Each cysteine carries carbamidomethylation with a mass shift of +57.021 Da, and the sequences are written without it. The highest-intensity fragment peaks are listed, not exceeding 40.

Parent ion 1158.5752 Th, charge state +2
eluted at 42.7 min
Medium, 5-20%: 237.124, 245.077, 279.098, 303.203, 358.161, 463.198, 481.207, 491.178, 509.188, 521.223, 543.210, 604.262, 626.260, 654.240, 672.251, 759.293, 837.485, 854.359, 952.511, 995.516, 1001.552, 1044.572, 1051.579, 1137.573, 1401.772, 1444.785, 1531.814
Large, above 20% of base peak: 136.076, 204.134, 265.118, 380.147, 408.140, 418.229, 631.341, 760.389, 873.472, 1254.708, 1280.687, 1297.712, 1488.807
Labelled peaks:
136.08  Imm-Y
204.13  y2
237.12  a2
245.08  DE internal
265.12  b2
279.10  YD internal
303.20  y3
358.16  DEL internal
380.15  TYD internal
408.14  YDE internal
418.23  y4
509.19  TYDE internal
521.22  YDEL internal
543.21  b4
631.34  y6
654.24  b5-H2O
672.25  b5
760.39  y7
854.36  b7-H2O
873.47  y8
1044.57  y9
1280.69  y12-NH3
1297.71  y12
1444.79  y13
1531.81  y14
Interpretation: YTYDELSFPGVK[+43.0058]IENVDVGK
Estimated probability: 90%
Theoretical neutral mass: 2315.1321 Da
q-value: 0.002
Order not shown by the fragments: Y1-T2, Y3-D4, P9-V11, N15-V16, G19-K20

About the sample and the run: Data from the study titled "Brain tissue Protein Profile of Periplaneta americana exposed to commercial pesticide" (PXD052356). The biological material was derived from Periplaneta americana. Conditions of this sample: material: brain tissue; treatment: commercial pesticide (Laxman Rekha). Peptides were generated by digestion with trypsin. Tandem mass spectra were obtained on Q Exactive by means of HCD fragmentation.